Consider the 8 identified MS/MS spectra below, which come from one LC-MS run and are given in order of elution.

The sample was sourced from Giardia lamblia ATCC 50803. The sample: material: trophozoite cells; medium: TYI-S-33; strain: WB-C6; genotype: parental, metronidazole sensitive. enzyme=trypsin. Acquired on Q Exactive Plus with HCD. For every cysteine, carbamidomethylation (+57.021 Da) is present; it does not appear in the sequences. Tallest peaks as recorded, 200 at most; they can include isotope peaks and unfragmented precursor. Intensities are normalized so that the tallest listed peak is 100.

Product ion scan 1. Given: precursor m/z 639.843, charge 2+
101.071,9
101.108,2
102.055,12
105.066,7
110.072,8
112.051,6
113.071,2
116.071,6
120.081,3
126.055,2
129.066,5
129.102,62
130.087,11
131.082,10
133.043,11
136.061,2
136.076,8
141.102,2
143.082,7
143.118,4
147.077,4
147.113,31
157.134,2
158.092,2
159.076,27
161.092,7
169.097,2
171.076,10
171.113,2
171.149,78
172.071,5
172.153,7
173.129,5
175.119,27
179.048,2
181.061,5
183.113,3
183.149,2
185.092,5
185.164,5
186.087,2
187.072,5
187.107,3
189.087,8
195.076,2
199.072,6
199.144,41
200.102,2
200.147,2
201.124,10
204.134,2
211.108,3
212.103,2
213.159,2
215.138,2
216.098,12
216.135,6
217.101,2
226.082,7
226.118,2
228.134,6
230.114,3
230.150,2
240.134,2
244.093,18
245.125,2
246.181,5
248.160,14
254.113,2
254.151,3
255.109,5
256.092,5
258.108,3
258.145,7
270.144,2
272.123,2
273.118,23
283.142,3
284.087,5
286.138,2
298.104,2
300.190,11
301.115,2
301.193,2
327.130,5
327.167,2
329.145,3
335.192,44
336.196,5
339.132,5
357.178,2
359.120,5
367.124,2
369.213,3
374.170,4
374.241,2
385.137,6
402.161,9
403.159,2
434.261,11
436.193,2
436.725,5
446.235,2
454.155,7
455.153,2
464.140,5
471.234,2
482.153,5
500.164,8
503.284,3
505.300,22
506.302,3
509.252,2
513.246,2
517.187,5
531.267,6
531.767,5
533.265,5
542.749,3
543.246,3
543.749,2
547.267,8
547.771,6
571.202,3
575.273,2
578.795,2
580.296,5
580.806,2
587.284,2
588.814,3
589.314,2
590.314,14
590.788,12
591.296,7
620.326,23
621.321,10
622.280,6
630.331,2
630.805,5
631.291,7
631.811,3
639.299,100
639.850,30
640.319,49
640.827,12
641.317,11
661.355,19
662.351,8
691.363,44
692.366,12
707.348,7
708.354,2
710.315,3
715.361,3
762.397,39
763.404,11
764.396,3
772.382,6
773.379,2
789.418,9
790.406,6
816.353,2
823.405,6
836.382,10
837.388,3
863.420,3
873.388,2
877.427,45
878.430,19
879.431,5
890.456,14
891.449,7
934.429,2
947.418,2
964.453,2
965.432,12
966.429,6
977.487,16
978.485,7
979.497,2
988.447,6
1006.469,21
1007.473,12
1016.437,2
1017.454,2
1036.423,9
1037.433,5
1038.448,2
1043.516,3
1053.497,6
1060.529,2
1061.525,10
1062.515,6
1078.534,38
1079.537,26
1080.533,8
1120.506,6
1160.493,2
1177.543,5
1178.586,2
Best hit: VVTSTQASEQVK at M+2
ID confidence: near certain
Matched intensity: 28%
Peak assignments:
101.071	imm Q
101.108	imm K
102.055	imm E
129.102	y1-H2O
130.087	y1-NH3
147.113	y1
171.149	a2
172.153	a2 13C
199.144	b2
200.147	b2 13C
246.181	y2
300.190	b3
301.193	b3 13C
357.178	internal-EQV
369.213	b4-H2O
374.241	y3
436.725	y8-H2O^2
503.284	y4
531.267	y10-NH3^2
531.767	y10-NH3^2 13C
580.296	y11-H2O^2
590.314	y5
630.331	precursor-NH3^2
661.355	y6
772.382	y7-NH3
773.379	y7-NH3 13C
789.418	y7
890.456	y8
977.487	y9
978.485	y9 13C
979.497	y9 13C2
1060.529	y10-H2O
1061.525	y10-NH3
1078.534	y10
1079.537	y10 13C
1080.533	y10 13C2

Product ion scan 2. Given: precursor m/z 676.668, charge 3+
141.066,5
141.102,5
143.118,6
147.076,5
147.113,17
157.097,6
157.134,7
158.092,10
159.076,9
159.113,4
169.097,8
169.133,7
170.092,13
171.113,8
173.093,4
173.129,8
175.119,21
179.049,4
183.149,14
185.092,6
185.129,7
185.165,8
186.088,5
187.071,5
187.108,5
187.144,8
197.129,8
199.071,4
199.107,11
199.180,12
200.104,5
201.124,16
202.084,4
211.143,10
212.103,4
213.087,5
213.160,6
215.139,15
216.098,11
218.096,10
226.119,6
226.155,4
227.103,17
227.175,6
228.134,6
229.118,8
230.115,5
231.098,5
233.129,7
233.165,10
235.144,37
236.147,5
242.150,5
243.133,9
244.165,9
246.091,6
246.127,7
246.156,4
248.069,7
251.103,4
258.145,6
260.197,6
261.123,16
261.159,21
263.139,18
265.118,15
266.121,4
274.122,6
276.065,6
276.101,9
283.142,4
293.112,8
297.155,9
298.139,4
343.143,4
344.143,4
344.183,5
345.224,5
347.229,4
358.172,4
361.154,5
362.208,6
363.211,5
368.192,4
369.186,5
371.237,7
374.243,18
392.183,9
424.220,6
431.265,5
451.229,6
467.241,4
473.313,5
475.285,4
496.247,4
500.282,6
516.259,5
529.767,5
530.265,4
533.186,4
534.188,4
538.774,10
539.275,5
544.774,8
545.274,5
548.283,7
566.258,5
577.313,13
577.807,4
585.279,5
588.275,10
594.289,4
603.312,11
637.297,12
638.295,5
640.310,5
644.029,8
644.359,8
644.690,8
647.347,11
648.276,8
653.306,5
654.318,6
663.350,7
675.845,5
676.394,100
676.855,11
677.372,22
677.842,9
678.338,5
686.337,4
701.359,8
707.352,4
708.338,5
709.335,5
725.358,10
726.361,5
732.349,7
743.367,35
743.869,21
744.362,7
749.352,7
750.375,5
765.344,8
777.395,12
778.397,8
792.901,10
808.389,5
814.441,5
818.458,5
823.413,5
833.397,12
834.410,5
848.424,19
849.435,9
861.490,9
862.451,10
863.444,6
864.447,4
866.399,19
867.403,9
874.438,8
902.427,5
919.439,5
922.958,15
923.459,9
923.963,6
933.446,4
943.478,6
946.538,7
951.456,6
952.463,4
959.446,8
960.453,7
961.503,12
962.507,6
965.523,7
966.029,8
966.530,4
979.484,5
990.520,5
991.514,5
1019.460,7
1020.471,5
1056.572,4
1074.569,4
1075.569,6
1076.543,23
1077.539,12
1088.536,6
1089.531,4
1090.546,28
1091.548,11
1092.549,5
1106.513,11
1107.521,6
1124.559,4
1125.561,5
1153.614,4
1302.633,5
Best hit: QTQPAQAPEPLTQADFER at M+1
ID confidence: very likely
Matched intensity: 15%
Peak assignments:
158.092	y1-NH3
175.119	y1
212.103	b2-H2O
213.087	b2-NH3
226.119	y3^2
230.115	b2
358.172	b3
451.229	y3
529.767	y9-H2O^2
530.265	y9-H2O^2 13C
538.774	y9^2
539.275	y9^2 13C
566.258	y4
594.289	y10-H2O^2
637.297	y5
638.295	y5 13C
654.318	b6
707.352	b7-H2O
708.338	b7-NH3
725.358	b7
726.361	b7 13C
765.344	y6
866.399	y7
867.403	y7 13C
923.459	a9
933.446	b9-H2O
951.456	b9
952.463	b9 13C
979.484	y8
1076.543	y9
1077.539	y9 13C
1302.633	y11

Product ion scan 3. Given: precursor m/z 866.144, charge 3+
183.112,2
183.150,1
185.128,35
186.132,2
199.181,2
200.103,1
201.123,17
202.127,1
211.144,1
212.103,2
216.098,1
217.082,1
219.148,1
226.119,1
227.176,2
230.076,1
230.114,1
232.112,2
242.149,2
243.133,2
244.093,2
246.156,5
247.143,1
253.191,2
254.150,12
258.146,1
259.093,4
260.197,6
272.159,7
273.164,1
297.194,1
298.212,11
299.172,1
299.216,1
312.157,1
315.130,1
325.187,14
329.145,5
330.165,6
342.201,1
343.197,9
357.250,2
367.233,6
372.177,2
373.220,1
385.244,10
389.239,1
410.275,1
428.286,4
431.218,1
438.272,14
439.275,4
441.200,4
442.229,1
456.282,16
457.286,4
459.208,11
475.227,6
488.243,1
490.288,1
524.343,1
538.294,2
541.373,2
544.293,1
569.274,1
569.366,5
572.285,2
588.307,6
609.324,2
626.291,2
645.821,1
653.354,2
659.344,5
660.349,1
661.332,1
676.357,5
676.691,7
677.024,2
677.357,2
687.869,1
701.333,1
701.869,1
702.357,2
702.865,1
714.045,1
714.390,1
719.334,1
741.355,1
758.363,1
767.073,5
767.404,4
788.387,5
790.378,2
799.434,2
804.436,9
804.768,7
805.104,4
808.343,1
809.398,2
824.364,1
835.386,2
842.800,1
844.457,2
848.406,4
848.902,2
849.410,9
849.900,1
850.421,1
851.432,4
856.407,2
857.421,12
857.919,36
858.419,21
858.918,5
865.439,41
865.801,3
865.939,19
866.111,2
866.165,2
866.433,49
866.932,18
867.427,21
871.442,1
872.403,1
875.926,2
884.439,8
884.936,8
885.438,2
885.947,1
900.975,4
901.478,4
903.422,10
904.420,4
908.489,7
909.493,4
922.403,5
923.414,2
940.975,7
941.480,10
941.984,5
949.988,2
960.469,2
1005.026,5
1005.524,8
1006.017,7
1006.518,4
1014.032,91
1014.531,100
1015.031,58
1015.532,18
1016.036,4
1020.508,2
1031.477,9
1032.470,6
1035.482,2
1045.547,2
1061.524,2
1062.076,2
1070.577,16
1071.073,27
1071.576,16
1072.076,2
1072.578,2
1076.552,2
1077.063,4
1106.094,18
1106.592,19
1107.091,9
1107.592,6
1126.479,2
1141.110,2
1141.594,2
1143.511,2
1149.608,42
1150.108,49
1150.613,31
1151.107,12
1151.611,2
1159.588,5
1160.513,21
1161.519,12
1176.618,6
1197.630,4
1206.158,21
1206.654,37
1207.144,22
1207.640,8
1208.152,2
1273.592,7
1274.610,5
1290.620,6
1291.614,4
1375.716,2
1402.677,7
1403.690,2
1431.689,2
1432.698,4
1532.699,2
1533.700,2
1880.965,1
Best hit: AILSALPENERPKPGQQIYTEIK at M+1
ID confidence: very likely
Matched intensity: 55%
Peak assignments:
183.112	internal-LS-H2O
183.150	internal-LP-CO
185.128	b2
186.132	b2 13C
199.181	internal-IL-CO
201.123	internal-LS
202.127	internal-LS 13C
211.144	internal-LP
216.098	internal-EN-CO
227.176	internal-IL
242.149	internal-QI
243.133	internal-EI
244.093	internal-EN
254.150	internal-LSA-H2O
260.197	y2
272.159	internal-LSA
273.164	internal-LSA 13C
298.212	b3
299.216	b3 13C
357.250	a4
367.233	b4-H2O
385.244	b4
389.239	y3
428.286	a5
438.272	b5-H2O
439.275	b5-H2O 13C
456.282	b5
457.286	b5 13C
490.288	y4
541.373	a6
569.366	b6
626.291	internal-PENER
653.354	y5
804.436	y21^3
804.768	y21^3 13C
805.104	y21^3 13C2
900.975	y15^2
901.478	y15^2 13C
1005.026	y17-H2O^2
1005.524	y8-NH3
1014.032	y17^2
1014.531	y17^2 13C
1015.031	y17^2 13C2
1015.532	y17^2 13C3
1070.577	y18^2
1071.073	y18^2 13C
1071.576	y18^2 13C2
1072.076	y18^2 13C3
1106.094	y19^2
1106.592	y19^2 13C
1107.091	y19^2 13C2
1107.592	y19^2 13C3
1149.608	y20^2
1150.108	y20^2 13C
1150.613	y20^2 13C2
1151.107	y20^2 13C3
1159.588	y10-NH3
1176.618	y10
1197.630	y21-NH3^2
1206.158	y21^2
1206.654	y21^2 13C

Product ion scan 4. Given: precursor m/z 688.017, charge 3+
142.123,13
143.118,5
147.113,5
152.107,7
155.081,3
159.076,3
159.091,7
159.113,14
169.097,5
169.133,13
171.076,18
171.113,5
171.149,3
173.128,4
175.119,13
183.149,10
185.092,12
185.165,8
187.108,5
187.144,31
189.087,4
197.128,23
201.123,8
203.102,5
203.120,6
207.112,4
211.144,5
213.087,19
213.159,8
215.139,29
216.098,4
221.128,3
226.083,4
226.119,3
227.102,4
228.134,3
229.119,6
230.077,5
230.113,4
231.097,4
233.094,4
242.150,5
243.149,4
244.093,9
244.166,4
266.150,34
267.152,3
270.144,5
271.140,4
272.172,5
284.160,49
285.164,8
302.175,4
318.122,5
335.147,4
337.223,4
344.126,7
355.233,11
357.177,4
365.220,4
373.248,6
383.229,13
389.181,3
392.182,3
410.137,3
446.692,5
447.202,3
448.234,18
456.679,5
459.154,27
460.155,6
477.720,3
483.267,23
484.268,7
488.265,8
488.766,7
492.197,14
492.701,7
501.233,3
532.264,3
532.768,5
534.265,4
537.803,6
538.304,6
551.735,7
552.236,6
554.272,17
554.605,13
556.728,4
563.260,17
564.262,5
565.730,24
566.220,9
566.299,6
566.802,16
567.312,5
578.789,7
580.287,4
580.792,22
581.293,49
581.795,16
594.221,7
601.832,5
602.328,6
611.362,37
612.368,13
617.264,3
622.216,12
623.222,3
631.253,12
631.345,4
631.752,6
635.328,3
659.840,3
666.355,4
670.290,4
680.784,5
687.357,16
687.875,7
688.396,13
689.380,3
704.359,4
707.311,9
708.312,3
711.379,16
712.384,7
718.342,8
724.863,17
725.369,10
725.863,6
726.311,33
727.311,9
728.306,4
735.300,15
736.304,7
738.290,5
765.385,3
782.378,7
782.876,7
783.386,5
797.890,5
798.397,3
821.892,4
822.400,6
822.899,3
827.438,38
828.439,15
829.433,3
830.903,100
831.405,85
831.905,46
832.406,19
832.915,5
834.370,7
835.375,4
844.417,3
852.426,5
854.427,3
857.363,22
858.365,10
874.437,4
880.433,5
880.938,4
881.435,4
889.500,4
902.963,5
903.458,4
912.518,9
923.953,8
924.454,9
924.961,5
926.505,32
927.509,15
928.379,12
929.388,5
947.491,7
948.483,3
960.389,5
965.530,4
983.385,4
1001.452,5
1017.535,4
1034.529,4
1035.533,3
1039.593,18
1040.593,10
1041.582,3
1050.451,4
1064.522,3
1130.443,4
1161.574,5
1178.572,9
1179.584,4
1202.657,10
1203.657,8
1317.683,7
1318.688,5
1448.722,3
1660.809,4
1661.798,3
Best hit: LTSVPDMDYLVTDKPNPR at M+1
ID confidence: near certain
Matched intensity: 44%
Peak assignments:
175.119	y1
187.144	a2
197.128	b2-H2O
215.139	b2
272.172	y2
284.160	b3-H2O
285.164	b3-H2O 13C
344.126	internal-PDM
383.229	b4-H2O
392.182	internal-DYL
410.137	internal-MDY
459.154	internal-PDMD
460.155	internal-PDMD 13C
483.267	y4
484.268	y4 13C
601.832	y10^2
611.362	y5
612.368	y5 13C
622.216	internal-PDMDY
623.222	internal-PDMDY 13C
724.863	y12^2
725.369	y12^2 13C
735.300	internal-PDMDYL
736.304	internal-PDMDYL 13C
782.378	y13^2
782.876	y13^2 13C
821.892	y14-H2O^2
822.400	y14-H2O^2 13C
822.899	y14-H2O^2 13C2
827.438	y7
828.439	y7 13C
830.903	y14^2
831.405	y14^2 13C
831.905	y14^2 13C2
832.406	y14^2 13C3
880.433	y15^2
880.938	y15^2 13C
881.435	y15^2 13C2
923.953	y16^2
924.454	y16^2 13C
924.961	y16^2 13C2
926.505	y8
927.509	y8 13C
1039.593	y9
1040.593	y9 13C
1202.657	y10
1203.657	y10 13C
1317.683	y11
1318.688	y11 13C
1448.722	y12
1660.809	y14

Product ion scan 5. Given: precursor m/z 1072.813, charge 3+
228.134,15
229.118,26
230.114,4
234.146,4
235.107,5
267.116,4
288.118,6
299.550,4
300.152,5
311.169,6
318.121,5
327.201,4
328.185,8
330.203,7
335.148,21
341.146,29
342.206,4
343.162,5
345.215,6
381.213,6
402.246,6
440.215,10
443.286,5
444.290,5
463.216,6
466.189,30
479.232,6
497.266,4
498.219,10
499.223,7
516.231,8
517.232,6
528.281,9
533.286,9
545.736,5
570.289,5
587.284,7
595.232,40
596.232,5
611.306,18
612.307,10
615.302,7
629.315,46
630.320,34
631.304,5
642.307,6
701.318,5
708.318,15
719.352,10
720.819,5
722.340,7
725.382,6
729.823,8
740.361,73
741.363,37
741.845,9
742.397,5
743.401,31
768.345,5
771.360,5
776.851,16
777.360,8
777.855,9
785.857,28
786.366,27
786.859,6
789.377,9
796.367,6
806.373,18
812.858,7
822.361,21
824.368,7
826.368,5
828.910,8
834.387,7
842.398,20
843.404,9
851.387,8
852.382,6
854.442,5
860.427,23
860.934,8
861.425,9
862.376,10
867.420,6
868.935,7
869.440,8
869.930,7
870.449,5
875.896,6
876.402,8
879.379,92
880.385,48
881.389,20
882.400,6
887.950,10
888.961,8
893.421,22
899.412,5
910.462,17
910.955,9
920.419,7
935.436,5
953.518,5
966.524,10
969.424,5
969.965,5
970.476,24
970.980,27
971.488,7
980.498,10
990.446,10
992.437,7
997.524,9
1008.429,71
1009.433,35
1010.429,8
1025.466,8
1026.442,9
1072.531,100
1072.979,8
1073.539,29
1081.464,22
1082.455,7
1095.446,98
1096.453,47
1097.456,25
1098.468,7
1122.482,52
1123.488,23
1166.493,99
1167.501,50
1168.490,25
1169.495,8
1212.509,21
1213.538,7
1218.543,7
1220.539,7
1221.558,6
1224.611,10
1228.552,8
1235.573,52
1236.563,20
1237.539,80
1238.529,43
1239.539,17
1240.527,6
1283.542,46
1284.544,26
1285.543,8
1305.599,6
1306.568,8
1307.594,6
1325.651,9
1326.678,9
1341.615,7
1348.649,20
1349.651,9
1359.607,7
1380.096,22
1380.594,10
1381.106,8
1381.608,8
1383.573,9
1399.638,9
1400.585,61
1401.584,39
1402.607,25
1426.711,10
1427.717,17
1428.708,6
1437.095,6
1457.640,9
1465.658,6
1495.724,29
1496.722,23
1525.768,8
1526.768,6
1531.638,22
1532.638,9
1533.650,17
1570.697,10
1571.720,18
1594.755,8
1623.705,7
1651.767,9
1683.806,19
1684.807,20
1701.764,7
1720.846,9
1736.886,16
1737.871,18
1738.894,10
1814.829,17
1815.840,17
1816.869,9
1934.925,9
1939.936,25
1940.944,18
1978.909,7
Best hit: IDVQGGLQDDHGYTALMYAASEGNLEMCR at M+2
ID confidence: near certain
Matched intensity: 42%
Peak assignments:
228.134	internal-VQ
229.118	b2
230.114	internal-AAS
235.107	internal-YA
288.118	internal-ASE
318.121	y2-NH3
328.185	b3
335.148	y2
343.162	internal-DVQ
466.189	y3
479.232	internal-ALMY
570.289	b6
595.232	y4
596.232	y4 13C
708.318	y5
776.851	b15-H2O^2
777.360	b15-H2O^2 13C
777.855	b15-H2O^2 13C2
785.857	b15^2
822.361	y6
842.398	b16^2
879.379	y7
880.385	y7 13C
881.389	y7 13C2
882.400	y7 13C3
899.412	b17-NH3^2
990.446	y17^2
1008.429	y8
1009.433	y8 13C
1010.429	y8 13C2
1095.446	y9
1096.453	y9 13C
1097.456	y9 13C2
1098.468	y9 13C3
1166.493	y10
1167.501	y10 13C
1218.543	b12-NH3
1235.573	b12
1237.539	y11
1380.096	y25^2
1380.594	y25^2 13C
1381.106	y25^2 13C2
1381.608	y25^2 13C3
1383.573	y12-NH3
1400.585	y12
1401.584	y12 13C
1531.638	y13
1532.638	y13 13C
1533.650	y13 13C2
1570.697	b15
1683.806	b16
1684.807	b16 13C
1814.829	b17
1815.840	b17 13C

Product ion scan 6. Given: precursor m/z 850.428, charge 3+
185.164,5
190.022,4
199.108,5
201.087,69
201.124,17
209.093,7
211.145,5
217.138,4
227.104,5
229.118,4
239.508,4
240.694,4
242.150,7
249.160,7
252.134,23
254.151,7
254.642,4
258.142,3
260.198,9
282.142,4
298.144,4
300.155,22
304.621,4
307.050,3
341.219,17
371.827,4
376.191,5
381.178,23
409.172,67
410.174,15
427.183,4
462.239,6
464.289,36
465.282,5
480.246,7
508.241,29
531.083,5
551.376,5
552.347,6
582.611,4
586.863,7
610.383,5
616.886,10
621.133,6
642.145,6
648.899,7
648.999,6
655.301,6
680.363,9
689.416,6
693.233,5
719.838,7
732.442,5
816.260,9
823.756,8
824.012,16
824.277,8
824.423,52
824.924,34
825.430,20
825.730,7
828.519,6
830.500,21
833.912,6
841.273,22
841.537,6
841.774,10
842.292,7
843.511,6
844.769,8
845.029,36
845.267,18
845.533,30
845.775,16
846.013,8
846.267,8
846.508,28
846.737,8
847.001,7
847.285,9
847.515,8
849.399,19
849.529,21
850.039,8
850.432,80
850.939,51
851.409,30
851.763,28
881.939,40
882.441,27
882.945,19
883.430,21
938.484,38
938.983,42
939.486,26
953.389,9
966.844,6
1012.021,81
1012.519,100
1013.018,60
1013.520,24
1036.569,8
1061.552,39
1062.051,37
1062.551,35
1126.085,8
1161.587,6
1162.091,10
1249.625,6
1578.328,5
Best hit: EPAEVFIDGWRPDLSGVTDGFIK at M+1
ID confidence: near certain
Matched intensity: 56%
Peak assignments:
199.108	a2
201.087	internal-AE
201.124	internal-LS
209.093	b2-H2O
227.104	b2
229.118	internal-EV
260.198	y2
298.144	b3
300.155	internal-AEV
409.172	b4-H2O
410.174	b4-H2O 13C
427.183	b4
462.239	y9^2
464.289	y4
508.241	b5-H2O
655.301	b6-H2O
680.363	y6
824.423	y15^2
824.924	y15^2 13C
825.430	y15^2 13C2
881.939	y16^2
882.441	y16^2 13C
882.945	y16^2 13C2
883.430	b8-H2O
938.484	y17^2
938.983	y17^2 13C
939.486	y17^2 13C2
1012.021	y18^2
1012.519	y18^2 13C
1013.018	y18^2 13C2
1013.520	y18^2 13C3
1036.569	y10
1061.552	y19^2
1062.051	y19^2 13C
1062.551	y19^2 13C2
1126.085	y20^2
1161.587	y21^2
1162.091	y21^2 13C

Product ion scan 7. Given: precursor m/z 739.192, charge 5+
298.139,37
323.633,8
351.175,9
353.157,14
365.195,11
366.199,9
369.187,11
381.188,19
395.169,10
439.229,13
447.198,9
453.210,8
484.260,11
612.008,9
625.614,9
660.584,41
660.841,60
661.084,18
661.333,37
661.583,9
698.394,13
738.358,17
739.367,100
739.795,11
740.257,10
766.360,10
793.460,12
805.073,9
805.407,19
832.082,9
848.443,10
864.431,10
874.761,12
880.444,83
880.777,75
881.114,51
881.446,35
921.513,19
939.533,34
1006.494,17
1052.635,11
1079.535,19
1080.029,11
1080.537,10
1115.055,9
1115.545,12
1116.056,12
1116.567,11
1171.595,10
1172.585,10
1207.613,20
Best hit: LPCLLTIAGIPEALAFDDIKENLDKDEHADILK at M+1
ID confidence: very likely
Matched intensity: 44%
Peak assignments:
298.139	internal-PEA
484.260	b4
698.394	b6
793.460	b7-H2O
805.073	y21^3
805.407	y21^3 13C
880.444	y23^3
880.777	y23^3 13C
881.114	y23^3 13C2
881.446	y23^3 13C3
921.513	b9-H2O
939.533	b9
1079.535	y18^2
1080.029	y18^2 13C
1080.537	y18^2 13C2
1115.055	y19^2
1171.595	y20^2

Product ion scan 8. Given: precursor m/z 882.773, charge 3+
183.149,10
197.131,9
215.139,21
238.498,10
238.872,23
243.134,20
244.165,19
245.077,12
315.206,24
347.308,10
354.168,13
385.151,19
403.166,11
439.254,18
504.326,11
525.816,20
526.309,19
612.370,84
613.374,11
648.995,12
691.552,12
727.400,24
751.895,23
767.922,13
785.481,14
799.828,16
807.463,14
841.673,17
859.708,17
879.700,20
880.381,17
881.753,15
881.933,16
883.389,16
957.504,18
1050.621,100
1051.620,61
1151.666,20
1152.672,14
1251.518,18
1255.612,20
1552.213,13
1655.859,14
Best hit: EICYQDVVDELETPLLDPSLAPK at M+2
ID confidence: very likely
Matched intensity: 56%
Peak assignments:
215.139	a2
243.134	b2
244.165	y2
245.077	internal-DE
315.206	y3
385.151	b3-H2O
403.166	b3
439.254	internal-PLLD
525.816	y10^2
612.370	y6
613.374	y6 13C
727.400	y7
1050.621	y10
1051.620	y10 13C
1151.666	y11
1152.672	y11 13C
1251.518	b10